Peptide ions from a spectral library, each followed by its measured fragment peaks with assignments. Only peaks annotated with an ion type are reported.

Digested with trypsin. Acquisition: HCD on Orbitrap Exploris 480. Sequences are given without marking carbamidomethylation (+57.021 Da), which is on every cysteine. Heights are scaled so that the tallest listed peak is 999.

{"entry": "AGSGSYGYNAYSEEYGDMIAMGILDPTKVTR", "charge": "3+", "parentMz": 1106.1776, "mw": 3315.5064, "peaks": {"701.433": [999, "y6"], "1195.576": [910, "y21++ isotope"], "1113.546": [685, "y20++"], "1287.628": [570, "y23++"], "1397.681": [565, "y25++"], "1195.079": [533, "y21++"], "1099.648": [487, "y10"], "1301.718": [484, "y12"], "929.563": [414, "y8"], "816.463": [270, "y7"], "1369.169": [245, "y24++"], "615.852": [193, "y11++"], "505.207": [191, "b6-H2O"], "725.295": [190, "b8-H2O"], "1479.203": [188, "y26++"], "351.221": [183, "y6++"], "928.389": [181, "b10"], "342.141": [179, "b5-H2O"], "1091.457": [178, "b11"], "550.332": [178, "y10++"], "1005.511": [171, "y18++"], "562.230": [167, "b7-H2O"], "1070.049": [144, "y19++"], "651.377": [141, "y12++"], "523.217": [134, "b6"], "360.153": [129, "b5"], "911.364": [127, "b10-NH3"], "743.305": [122, "b8"], "1545.869": [120, "y14"], "1436.552": [118, "b14"], "1100.199": [116, "precursor-H2O+++"], "465.276": [112, "y8++"], "857.332": [101, "b9"], "1771.695": [99, "b17"]}}
Reliability: almost certain, 99%